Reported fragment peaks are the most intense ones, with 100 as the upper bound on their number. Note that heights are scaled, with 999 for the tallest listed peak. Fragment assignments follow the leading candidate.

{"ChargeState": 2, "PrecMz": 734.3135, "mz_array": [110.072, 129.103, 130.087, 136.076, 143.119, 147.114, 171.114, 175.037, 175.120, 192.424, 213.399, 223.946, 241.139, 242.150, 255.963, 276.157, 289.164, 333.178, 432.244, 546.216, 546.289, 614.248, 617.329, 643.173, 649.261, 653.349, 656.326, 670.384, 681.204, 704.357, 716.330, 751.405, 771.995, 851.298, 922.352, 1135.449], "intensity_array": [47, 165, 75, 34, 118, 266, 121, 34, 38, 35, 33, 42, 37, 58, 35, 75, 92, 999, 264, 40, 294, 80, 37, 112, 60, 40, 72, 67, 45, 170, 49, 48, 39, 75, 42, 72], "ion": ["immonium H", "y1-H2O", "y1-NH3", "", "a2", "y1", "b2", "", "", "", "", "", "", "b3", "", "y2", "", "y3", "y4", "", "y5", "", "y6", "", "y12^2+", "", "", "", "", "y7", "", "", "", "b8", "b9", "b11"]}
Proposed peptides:
1. GIASM(+15.99)HC(+47.98)SANVGEK - probable
PTMs: oxidation on M5 and trioxidation on C7 | Molecular formula: C56H94N18O24S2 | Error: -0.4 ppm | Matched intensity: 75% | Bond coverage: 9 of 13 | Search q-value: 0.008 | Measured neutral mass: 1466.612 Da | Order taken from the database: G1-I2, S4-C7

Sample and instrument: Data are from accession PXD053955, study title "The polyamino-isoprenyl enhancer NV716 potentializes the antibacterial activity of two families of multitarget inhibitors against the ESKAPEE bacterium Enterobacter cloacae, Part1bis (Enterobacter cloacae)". Sample from Enterobacter cloacae. The sample: strain: ATCC 23355; material: cell lysate; extract: streptavidin enrichment of click-labelled proteins. The digestion used trypsin. The spectra were recorded on Q Exactive Plus. Processing: isotope clusters collapsed and converted to charge 1; other peaks left as measured.